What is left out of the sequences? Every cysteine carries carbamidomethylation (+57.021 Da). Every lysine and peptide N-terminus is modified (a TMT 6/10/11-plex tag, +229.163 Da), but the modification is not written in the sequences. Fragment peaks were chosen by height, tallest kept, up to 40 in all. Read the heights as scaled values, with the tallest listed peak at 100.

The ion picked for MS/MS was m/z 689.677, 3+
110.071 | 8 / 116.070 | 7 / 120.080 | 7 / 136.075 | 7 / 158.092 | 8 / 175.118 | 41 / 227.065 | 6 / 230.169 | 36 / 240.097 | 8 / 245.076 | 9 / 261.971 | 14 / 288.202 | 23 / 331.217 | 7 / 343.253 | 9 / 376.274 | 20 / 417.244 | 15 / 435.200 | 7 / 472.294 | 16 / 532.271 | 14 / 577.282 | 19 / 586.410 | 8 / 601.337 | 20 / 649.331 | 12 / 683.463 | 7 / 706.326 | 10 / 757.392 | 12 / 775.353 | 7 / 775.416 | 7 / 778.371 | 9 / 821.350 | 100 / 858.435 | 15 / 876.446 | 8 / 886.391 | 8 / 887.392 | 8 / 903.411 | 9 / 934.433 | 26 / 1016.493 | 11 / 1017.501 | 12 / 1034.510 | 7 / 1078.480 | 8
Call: LEESSTIGQDQ(+0.98)TLMER (high)
Mods: deamidation on Q11 | Calculated mass: 2066.0041 Da | Explained intensity: 34% | Backbone bonds with an ion: 9 of 15 | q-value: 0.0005 | Source protein: SRSF protein kinase 1 (SRPK1, Q96SB4) | Species: Homo sapiens | Observed mass: 2066.009 Da | Order not shown by the fragments: S4-T6, G8-D10, T12-L13, M14-E15
Fragment assignments:
  158.09 y1-17
  175.12 y1
  230.17 whole tag
  343.25 b1
  435.20 y3
  472.29 b2
  601.34 b3
  649.33 y5
  757.39 b5-18
  778.37 y6
  858.44 b6-18
  876.45 b6
  1078.48 y9

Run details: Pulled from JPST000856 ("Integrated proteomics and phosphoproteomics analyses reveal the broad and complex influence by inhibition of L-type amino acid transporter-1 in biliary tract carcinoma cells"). Material from Homo sapiens was analysed. The sample: strain: HuCCT1; material: biliary tract cancer cells; extract: whole proteome. Proteins were proteolysed with trypsin. Analysis was carried out on Q Exactive.